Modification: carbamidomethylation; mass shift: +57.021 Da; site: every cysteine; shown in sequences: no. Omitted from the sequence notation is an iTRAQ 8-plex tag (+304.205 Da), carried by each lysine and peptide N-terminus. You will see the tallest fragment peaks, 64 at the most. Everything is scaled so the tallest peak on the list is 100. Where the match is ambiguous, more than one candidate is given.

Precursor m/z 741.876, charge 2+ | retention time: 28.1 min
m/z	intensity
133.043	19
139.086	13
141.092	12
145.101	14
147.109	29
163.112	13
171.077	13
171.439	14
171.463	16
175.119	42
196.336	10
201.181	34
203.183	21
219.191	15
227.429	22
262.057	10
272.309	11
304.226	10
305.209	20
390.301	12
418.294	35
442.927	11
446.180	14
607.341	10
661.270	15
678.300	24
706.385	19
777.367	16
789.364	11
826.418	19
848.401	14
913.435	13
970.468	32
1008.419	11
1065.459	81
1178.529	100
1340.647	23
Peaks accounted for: 133.043: immonium C(cam) | 175.119: y1 | 390.301: a1 | 418.294: b1 | 446.180: y3-NH3 | 661.270: y5-NH3 | 678.300: y5 | 706.385: b4 | 777.367: y6 | 848.401: y7 | 1008.419: y8 | 1065.459: y9
Best candidate: IGCAVNTCQR [99%]
Modified residues: only the fixed ones
Chemical formula: C52[13C]7H103N20[15N]O19S2
Calculated monoisotopic mass: 1481.7386 Da
Share of listed intensity explained: 38%
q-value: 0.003
From protein: Cysteine rich secretory protein LCCL domain containing 2 (CRISPLD2, A0A452FWH8)
Species: Capra hircus
Measured neutral mass: 1481.737 Da
Stretches of unproven order: N6-Q9

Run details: organism=Capra hircus. Conditions of this sample: strain: Anhui white goat; material: ovary; itraq mix: prepubertal and pubertal ovaries. Proteins were cut into peptides with trypsin. What were the spectra measured on? Q Exactive HF.